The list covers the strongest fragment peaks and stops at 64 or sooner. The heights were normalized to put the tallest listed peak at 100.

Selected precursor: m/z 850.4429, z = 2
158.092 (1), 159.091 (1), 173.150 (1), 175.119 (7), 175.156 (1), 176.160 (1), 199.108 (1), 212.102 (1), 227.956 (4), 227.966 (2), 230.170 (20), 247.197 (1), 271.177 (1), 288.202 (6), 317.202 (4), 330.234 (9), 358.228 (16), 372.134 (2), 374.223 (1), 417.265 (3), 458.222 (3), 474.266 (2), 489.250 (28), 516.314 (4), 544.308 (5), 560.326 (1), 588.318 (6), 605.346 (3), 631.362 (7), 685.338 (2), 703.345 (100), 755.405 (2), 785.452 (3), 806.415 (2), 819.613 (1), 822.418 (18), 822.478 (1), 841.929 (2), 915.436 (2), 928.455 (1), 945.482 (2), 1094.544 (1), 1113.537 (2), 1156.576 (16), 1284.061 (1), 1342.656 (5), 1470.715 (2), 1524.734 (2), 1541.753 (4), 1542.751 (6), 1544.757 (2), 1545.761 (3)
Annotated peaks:
  158.09 y1-NH3
  159.09 W immonium
  175.12 y1
  230.17 whole tag
  271.18 y2-NH3
  288.20 y2
  330.23 a1
  358.23 b1
  372.13 internal PNC(cam)
  474.27 y4
  516.31 a2
  544.31 b2
  755.41 b4
  785.45 y7
  841.93 prec-NH3(2+)
  915.44 b5
  928.46 y8-NH3
  945.48 y8
  1113.54 b7
  1156.58 y10
  1342.66 y11
Call: (tmt)-QWPNC(cam)PTIGEIR (near certain, 99%)
Molecular formula: C72[13C]4H119N20[15N]O21S; Calculated monoisotopic mass: 1698.8715 Da; Precursor error: -0.1 ppm; Matched intensity: 34%; Cleavages seen: 8 of 11; Species: Drosophila melanogaster; Order taken from the database: P3-N4, P6-T7, G9-E10

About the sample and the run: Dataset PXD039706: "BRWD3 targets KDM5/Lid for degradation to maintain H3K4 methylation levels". Material from Drosophila melanogaster was analysed. Digested with trypsin. The spectra come from Orbitrap Fusion, and fragmentation was by HCD.